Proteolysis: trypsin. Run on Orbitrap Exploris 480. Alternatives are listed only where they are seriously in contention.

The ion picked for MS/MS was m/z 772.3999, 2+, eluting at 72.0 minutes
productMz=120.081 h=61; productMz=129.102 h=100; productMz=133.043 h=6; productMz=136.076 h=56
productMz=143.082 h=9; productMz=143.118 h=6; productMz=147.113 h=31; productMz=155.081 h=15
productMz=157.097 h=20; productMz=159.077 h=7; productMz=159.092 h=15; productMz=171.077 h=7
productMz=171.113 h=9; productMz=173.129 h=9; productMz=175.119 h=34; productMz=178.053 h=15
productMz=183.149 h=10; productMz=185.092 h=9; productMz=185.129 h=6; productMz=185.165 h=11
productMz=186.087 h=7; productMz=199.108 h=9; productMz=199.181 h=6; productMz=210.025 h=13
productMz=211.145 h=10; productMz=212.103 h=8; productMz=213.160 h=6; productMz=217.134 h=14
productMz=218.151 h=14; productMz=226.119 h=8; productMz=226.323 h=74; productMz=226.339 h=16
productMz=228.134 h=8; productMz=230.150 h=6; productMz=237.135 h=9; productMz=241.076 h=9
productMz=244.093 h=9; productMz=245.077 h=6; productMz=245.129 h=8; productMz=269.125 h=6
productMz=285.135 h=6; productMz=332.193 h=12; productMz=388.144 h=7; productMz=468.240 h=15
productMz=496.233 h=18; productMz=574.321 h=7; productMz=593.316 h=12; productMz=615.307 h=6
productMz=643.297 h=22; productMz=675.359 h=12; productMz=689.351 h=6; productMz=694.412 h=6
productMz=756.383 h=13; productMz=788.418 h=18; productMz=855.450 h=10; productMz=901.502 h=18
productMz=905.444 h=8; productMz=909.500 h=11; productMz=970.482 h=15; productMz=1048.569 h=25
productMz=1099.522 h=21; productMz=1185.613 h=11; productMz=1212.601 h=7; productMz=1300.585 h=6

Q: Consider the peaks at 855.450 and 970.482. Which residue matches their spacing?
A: Here the gap is 115.032, a match for aspartate (D) with its residue mass of 115.027.

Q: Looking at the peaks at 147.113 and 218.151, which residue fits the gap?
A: The gap comes to 71.038. The residue that fits is alanine (A), residue mass 71.037.

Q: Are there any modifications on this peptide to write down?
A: None.

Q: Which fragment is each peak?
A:
120.081	F immonium
129.102	y(1)-H2O
143.082	b(2)
147.113	y(1)
218.151	y(2)
332.193	y(3)
388.144	internal CHF
468.240	a(5)
496.233	b(5)
574.321	y(5)
593.316	y(10)(2+)
615.307	a(6)
643.297	b(6)
689.351	y(6)
756.383	b(7)
788.418	y(7)
855.450	b(8)
901.502	y(8)
970.482	b(9)
1048.569	y(9)
1099.522	b(10)
1185.613	y(10)
1212.601	b(11)

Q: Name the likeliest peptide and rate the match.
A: AALCHFIVDELNAK (99%)